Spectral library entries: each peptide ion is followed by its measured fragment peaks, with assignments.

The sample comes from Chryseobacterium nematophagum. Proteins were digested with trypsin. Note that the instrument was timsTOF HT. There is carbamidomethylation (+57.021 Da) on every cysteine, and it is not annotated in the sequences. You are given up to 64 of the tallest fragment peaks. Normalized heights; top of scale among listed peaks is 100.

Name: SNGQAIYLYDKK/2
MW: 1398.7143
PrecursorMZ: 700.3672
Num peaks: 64
259.10 6 b(3)
275.21 7 y(2)
275.21 7
359.17 4
369.15 4 b(4)-H2O
370.13 12 b(4)-NH3
371.17 3 int NGQA
390.23 16 y(3)
396.15 6
405.15 4
407.19 3
407.20 3
423.15 7
423.17 8
424.14 4
440.19 8 b(5)-H2O
441.17 16 b(5)-NH3
458.20 14 b(5)
461.28 4 int AIYL
509.23 3
526.26 5
537.23 3
543.29 6 a(6)
553.27 5 b(6)-H2O
553.30 31 y(4)
554.25 14 b(6)-NH3
562.31 4 y(9)-H2O(2+)
562.80 5 y(9)-NH3(2+)
571.29 7 b(6)
571.32 4 y(9)(2+)
639.82 4
647.37 4
656.86 5 y(11)(2+)
662.33 4
666.38 40 y(5)
667.33 5
673.84 6
683.34 8
691.36 17 precursor-H2O(2+)
691.87 5
716.33 5 b(7)-H2O
717.32 7 b(7)-NH3
734.35 7 b(7)
811.43 11 y(6)-H2O
829.45 100 y(6)
847.43 4 b(8)
942.53 45 y(7)
995.55 4 y(8)-H2O
1013.57 68 y(8)
1123.60 5
1124.63 8
1141.63 5 y(9)
1142.63 7 y(9) M+1
1163.61 3
1180.62 3 y(10)-H2O
1181.62 9 y(10)-NH3
1198.64 46 y(10)
1277.66 9
1278.65 7
1323.66 3
1347.69 8
1381.70 41
1399.73 99 precursor
1402.78 6
Match confidence: 0.99

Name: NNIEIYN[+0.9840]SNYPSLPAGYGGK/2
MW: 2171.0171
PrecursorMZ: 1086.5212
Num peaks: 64
342.17 2
342.18 3 b(3)
356.21 2
424.22 3 y(4)
471.22 17 b(4)
481.24 4 y(5)
553.28 1
567.28 4 b(5)-NH3
584.30 15 b(5)
584.31 6
649.33 35 y(7)
698.33 3
702.33 2
728.36 2
729.34 3
730.35 2 b(6)-NH3
747.37 6 b(6)
762.42 2 y(8)
783.43 1
788.34 2
788.36 5
811.42 2
812.41 3
812.44 1
851.91 2
862.39 1 b(7)
863.41 1
916.47 2
932.41 2 b(8)-NH3
946.50 24 y(10)
949.43 2 b(8)
959.49 2
970.93 1
980.96 2
999.44 3
1057.48 2
1068.50 3
1076.02 2
1077.49 4
1078.04 2
1084.88 1
1101.49 7
1109.57 6 y(11)
1199.62 1
1214.58 3
1223.62 4 y(12)
1226.53 7 b(10)
1310.64 2 y(13)
1361.64 2
1425.67 6 y(14)
1425.71 2
1496.67 1
1523.70 3 b(13)
1588.73 6 y(15)
1830.90 2
2101.94 3
2127.03 2
2153.03 10
2155.98 4
2169.91 2
2171.05 100
2172.84 3
2173.93 19
2174.11 12
Match confidence: 0.99

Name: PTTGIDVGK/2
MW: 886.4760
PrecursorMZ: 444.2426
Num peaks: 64
282.14 4 b(3)-H2O
282.15 7
284.13 5
286.14 15
303.20 13
303.20 16 y(3)
312.16 4
338.73 6
345.21 5
357.17 5 b(4)
369.18 6
373.07 5
373.21 5
392.16 6
400.22 4 y(4)-H2O
417.24 8
418.23 13 y(4)
426.23 5
426.74 9
430.22 4
441.23 7
465.25 5
470.27 5 b(5)
486.26 5
488.23 7
490.31 4
497.27 4
498.21 11
511.27 4
513.77 5
519.28 9
524.27 5
532.32 6
538.31 5
543.29 4
549.27 4
559.31 4
567.27 4 b(6)-H2O
575.28 4
585.29 14 b(6)
587.30 8
587.31 5
588.33 19
588.34 16 y(6)
588.35 12
605.34 5
626.31 4
630.33 4
642.33 5
646.35 4
654.36 5
671.35 5
671.37 7 y(7)-H2O
684.35 10 b(7)
689.38 100 y(7)
690.40 7
725.35 4
746.40 5
772.42 21 y(8)-H2O
775.41 9
790.43 48 y(8)
790.44 36
886.48 19
887.49 8 precursor
Match confidence: 0.99